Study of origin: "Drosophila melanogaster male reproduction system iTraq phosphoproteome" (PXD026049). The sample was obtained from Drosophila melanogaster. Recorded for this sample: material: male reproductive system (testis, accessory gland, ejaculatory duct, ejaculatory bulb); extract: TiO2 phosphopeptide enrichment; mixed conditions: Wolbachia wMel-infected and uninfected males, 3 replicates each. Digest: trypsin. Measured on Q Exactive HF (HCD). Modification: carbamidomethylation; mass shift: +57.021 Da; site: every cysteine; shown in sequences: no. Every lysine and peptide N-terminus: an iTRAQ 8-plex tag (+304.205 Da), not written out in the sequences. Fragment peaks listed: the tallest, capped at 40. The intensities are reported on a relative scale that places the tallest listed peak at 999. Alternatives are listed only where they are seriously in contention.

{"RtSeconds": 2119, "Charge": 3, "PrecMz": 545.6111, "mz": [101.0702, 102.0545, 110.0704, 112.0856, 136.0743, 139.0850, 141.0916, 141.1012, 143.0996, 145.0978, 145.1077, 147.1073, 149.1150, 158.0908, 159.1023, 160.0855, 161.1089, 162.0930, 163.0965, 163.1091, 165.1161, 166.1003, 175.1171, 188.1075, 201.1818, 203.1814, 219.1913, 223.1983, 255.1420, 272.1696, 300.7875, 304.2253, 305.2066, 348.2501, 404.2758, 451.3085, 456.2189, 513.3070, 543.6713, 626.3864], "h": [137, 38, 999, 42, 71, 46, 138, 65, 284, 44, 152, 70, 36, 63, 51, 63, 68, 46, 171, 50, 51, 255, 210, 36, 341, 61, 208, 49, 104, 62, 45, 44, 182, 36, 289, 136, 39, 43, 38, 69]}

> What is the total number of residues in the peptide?
Residue count: 11.

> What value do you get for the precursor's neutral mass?
In daltons, 1633.811, from (m/z − 1.00728) × 3.

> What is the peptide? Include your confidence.
VHS[+79.9663]EGDLLQPR
Reliability: near certain

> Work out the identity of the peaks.
101.0702 [imm Q], 102.0545 [imm E], 110.0704 [imm H], 112.0856 [imm R-NH3], 158.0908 [y1-NH3], 175.1171 [y1], 255.1420 [y2-NH3], 272.1696 [y2], 305.2066 [cleaved tag], 404.2758 [b1], 456.2189 [b6-H3PO4²⁺], 513.3070 [y4], 626.3864 [y5]